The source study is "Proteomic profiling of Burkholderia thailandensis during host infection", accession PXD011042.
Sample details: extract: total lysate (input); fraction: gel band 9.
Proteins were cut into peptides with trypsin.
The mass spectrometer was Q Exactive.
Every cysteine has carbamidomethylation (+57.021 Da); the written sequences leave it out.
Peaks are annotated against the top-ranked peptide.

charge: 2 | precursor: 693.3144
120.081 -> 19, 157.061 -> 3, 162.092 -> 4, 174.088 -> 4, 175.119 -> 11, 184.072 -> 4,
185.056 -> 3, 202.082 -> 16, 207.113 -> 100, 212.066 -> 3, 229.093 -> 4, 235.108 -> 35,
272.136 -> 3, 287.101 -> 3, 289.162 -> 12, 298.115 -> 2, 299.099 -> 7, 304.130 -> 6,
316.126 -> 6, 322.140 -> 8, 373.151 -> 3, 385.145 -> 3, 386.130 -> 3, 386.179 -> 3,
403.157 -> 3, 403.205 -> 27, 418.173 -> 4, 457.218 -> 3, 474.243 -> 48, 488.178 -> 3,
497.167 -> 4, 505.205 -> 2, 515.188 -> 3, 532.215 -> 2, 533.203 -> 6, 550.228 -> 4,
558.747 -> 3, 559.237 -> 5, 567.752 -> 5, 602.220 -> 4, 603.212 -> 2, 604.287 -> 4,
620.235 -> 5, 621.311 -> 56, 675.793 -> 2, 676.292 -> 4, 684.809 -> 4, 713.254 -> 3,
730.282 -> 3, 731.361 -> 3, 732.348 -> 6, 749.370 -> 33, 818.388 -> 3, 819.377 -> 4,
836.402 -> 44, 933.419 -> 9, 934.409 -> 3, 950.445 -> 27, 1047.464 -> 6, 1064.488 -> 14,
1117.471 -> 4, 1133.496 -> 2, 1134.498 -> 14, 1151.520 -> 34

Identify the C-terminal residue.
Arginine, i.e. R.

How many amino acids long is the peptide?
The peptide is 12 residues long.

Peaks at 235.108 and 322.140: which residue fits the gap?
Spacing 87.032 -> serine (S), residue mass 87.032.

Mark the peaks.
  175.119 y1 +R
  289.162 y2 +N
  403.205 y3 +N
  474.243 y4 +A
  621.311 y5 +F
  749.370 y6 +Q
  836.402 y7 +S
  950.445 y8 +N
  1064.488 y9 +N
  1151.520 y10 +S
  235.108 b2 +SF
  322.140 b3 +S
  550.228 b5 +NN
  272.136 y2-NH3
  386.179 y3-NH3
  457.218 y4-NH3
  604.287 y5-NH3
  732.348 y6-NH3
  818.388 y7-H2O
  819.377 y7-NH3
  933.419 y8-NH3
  1047.464 y9-NH3
  1134.498 y10-NH3
  567.752 y10-NH3 2+
  304.130 b3-H2O
  418.173 b4-H2O
  532.215 b5-H2O
  533.203 b5-NH3
  620.235 b6-NH3
  207.113 a2
  174.088 internal-SN-CO
  184.072 internal-SN-H2O
  202.082 internal-SN
  229.093 internal-NN
  298.115 internal-SNN-H2O
  316.126 internal-SNN
  403.157 internal-SNNS
  120.081 imm F

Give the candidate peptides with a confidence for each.
SFSNNSQFANNR
Conf.: almost certain, 99%